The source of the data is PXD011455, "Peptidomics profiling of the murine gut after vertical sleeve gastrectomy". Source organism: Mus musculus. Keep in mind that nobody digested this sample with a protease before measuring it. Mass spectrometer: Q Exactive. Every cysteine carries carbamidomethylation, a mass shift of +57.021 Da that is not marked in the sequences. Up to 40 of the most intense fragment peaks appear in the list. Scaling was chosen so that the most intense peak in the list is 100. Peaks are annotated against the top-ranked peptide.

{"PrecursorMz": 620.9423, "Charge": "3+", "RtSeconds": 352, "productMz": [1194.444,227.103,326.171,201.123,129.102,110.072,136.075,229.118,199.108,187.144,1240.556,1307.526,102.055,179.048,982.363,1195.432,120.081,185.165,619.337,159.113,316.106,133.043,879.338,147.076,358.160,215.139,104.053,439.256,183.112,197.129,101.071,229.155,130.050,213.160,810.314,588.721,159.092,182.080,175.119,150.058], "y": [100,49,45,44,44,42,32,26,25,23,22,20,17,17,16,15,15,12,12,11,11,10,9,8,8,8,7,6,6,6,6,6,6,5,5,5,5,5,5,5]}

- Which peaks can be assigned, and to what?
  179.048 [y1 +C], 316.106 [y2 +H], 810.314 [y6], 982.363 [y8 +GD], 1194.444 [y10 +PD], 1307.526 [y11 +L], 229.118 [b2 +VE], 326.171 [b3 +P], 588.721 [y10-H2O 2+], 201.123 [a2], 185.165 [internal VL-CO], 199.108 [internal EP-CO], 213.160 [internal VL], 227.103 [internal EP], 358.160 [internal DLE], 439.256 [internal PEVL], 102.055 [imm E], 110.072 [imm H], 133.043 [imm C(cam)]

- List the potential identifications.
  VEPEVLPDGDHDLEHC
Match confidence: 0.99

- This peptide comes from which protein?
  Fructose-bisphosphate aldolase B (Aldob, Q91Y97), residues 187 to 202.

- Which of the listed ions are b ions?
  b2 and b3.

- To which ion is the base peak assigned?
  The peak at m/z 1194.444 is the ion y10, which here means the last 10 residues (PDGDHDLEHC), charge 1+.

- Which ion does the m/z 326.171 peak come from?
  m/z 326.171 = b3; the first 3 residues (VEP), charge 1+.